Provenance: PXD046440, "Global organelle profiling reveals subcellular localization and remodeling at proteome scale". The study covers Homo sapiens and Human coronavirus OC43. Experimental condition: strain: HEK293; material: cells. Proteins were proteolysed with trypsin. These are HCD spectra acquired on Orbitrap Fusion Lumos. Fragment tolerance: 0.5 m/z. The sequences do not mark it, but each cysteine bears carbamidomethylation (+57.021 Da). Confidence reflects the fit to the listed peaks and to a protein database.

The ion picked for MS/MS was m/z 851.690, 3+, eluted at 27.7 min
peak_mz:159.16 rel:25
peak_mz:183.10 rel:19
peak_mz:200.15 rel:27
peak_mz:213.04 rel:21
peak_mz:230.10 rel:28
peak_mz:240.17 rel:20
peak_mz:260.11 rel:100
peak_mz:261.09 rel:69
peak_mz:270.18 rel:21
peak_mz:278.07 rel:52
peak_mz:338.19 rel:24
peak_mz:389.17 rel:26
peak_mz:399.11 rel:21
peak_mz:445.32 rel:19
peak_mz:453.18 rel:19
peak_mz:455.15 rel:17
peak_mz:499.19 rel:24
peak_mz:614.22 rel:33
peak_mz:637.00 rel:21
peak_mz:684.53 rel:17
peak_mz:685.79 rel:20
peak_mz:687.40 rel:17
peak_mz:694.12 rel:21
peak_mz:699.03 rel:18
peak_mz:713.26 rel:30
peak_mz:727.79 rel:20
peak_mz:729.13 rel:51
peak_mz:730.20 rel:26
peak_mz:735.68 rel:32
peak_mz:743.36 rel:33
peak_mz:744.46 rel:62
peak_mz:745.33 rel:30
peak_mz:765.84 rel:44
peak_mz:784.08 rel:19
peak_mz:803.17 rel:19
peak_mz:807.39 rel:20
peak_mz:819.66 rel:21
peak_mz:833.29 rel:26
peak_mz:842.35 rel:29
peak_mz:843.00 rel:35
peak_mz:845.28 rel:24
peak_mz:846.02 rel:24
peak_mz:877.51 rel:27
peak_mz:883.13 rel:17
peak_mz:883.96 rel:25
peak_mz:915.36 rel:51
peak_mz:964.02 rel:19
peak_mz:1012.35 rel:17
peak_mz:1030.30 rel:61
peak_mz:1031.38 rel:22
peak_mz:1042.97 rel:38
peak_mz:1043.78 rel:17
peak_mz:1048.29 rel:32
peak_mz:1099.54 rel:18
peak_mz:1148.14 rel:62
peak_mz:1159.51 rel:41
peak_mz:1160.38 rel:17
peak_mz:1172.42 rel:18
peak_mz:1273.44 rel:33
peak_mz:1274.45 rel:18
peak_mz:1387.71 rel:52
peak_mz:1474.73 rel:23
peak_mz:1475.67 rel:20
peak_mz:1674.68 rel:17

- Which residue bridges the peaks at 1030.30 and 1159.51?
  The gap is 129.21, which matches glutamate (E), residue mass 129.04.

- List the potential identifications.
  LRTQDDGEDENNTWNGNSTQQM
Conf.: 0.99

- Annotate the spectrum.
  260.11	y2-H2O
744.46	b13^2+
1030.30	b9
1387.71	b12
278.07	y2
729.13	b6
915.36	b8
1159.51	b10
614.22	b5
1273.44	b11
735.68	b13-H2O^2+
389.17	y3-NH3
730.20	b6 isotope
159.16	imm(W)
499.19	b4
1031.38	b9 isotope
270.18	b2
694.12	b12^2+
1274.45	b11 isotope
1674.68	b14
1160.38	b10 isotope
1012.35	b9-H2O

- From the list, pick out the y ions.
  y2.

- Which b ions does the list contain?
  b2, b4, b5, b6, b8, b9, b10, b11, b12, b13 and b14.